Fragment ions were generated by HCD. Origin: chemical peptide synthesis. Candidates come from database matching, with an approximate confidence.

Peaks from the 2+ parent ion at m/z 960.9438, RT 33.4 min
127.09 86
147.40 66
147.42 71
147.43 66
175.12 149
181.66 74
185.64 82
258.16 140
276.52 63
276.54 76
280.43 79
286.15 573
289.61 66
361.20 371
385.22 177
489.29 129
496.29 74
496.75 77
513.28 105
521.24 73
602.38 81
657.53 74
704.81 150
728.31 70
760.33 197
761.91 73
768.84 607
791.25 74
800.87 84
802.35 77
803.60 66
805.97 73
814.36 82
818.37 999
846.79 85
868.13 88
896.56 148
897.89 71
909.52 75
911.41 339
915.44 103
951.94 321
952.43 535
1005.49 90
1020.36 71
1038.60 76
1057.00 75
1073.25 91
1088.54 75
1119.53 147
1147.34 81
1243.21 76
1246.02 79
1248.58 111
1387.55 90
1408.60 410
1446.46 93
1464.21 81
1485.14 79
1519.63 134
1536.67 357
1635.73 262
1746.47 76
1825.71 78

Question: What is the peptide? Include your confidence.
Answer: VWVQC[+57.0215]ENENC[+57.0215]LKWR
Confidence in the match: firm
Other contenders: none in contention

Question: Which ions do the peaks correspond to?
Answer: 175.12 [y1 +R], 361.20 [y2 +W], 489.29 [y3 +K], 602.38 [y4 +L], 1005.49 [y7 +ENC[+57.0215]], 1119.53 [y8 +N], 1248.58 [y9 +E], 1408.60 [y10 +C[+57.0215]], 704.81 [y10²⁺], 1536.67 [y11 +Q], 768.84 [y11²⁺], 1635.73 [y12 +V], 818.37 [y12²⁺], 911.41 [y13²⁺ +W], 286.15 [b2 +VW], 385.22 [b3 +V], 513.28 [b4 +Q], 802.35 [b6 +C[+57.0215]E], 1519.63 [y11-NH3], 760.33 [y11-NH3²⁺], 258.16 [a2], 951.94 [parent-H2O²⁺], 952.43 [parent-NH3²⁺]

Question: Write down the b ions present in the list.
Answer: b2, b3, b4 and b6.

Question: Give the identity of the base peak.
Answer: m/z 818.37 is identified as y12²⁺, representing the last 12 residues (VQCENENCLKWR), charge 2+.